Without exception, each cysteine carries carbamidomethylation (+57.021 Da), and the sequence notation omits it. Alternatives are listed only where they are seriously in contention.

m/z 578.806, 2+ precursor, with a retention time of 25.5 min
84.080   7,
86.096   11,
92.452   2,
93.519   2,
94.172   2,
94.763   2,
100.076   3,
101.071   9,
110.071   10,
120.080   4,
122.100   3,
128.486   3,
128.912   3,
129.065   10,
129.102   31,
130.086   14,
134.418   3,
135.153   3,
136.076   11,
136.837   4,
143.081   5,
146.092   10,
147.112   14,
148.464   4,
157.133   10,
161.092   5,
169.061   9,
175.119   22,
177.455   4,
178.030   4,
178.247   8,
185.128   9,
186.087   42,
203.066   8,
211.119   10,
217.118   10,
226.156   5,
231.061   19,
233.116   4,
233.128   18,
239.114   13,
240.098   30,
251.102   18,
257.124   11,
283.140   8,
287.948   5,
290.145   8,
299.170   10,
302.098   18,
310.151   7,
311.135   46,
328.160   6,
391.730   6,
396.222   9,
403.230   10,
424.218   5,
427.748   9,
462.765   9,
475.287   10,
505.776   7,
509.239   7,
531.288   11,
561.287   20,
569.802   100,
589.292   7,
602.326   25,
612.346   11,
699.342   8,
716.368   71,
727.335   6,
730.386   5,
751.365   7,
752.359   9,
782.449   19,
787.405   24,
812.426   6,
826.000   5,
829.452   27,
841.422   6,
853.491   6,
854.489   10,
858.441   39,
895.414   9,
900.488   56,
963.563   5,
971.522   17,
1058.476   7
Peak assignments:
- 86.096: imm(L/I)
- 101.071: a1
- 157.133: int(AI-CO)
- 175.119: y1
- 185.128: int(AI)
- 186.087: int(NA)
- 239.114: b2-H2O
- 240.098: b2-NH3
- 257.124: b2
- 290.145: y2
- 299.170: int(AIN)
- 310.151: b3-H2O
- 311.135: b3-NH3
- 328.160: b3
- 403.230: y3
- 424.218: b4-NH3
- 505.776: y9-H2O(2+)
- 531.288: y4
- 569.802: precursor-H2O(2+)
- 602.326: y5
- 699.342: y6-NH3
- 716.368: y6
- 812.426: y7-NH3
- 829.452: y7
- 900.488: y8
Interpretation: QQAINAQIDR
Certainty: high
Modified residues: none; Matched intensity: 50%; Backbone bonds with an ion: 8 of 9; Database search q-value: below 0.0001

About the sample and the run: This sample is of Prevotella intermedia ATCC 25611 = DSM 20706 origin. Sample conditions: strain: ATCC 25611. The protease here was trypsin. These spectra were measured on Orbitrap Fusion Lumos.